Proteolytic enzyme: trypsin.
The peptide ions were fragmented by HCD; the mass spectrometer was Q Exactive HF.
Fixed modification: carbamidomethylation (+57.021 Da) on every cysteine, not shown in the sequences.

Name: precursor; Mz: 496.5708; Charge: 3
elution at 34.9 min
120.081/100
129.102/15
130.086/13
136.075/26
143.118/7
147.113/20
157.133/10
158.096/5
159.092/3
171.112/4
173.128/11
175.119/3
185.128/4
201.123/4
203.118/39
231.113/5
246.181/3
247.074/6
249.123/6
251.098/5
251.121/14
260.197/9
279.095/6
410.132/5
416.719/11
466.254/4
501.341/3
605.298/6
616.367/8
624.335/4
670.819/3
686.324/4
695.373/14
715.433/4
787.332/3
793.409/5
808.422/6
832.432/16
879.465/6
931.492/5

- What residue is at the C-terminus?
  Lysine (K)

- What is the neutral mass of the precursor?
  1486.691 Da, where the mass equals 3 times (m/z − 1.00728).

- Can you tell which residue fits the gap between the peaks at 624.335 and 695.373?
  The gap is 71.038, which matches alanine (A), residue mass 71.037.

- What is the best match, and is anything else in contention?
  FMDYVHANSYLK
ID confidence: 99%
Also possible: nothing close

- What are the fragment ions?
  immonium F 120.081, y1-18 129.102, y1-17 130.086, immonium Y 136.075, y1 147.113, internal MD 247.074, a2 251.121, y2 260.197, internal DY 279.095, y7^2 416.719, y8^2 466.254, y10^2 605.298, y5 624.335, y11^2 670.819, y6 695.373, y7 832.432, y8 931.492

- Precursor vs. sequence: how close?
  Calc. m/z 496.5711, error -0.6 ppm.

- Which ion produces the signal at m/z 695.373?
  For m/z 695.373, the assignment is y6: the last 6 residues (ANSYLK), charge 1+.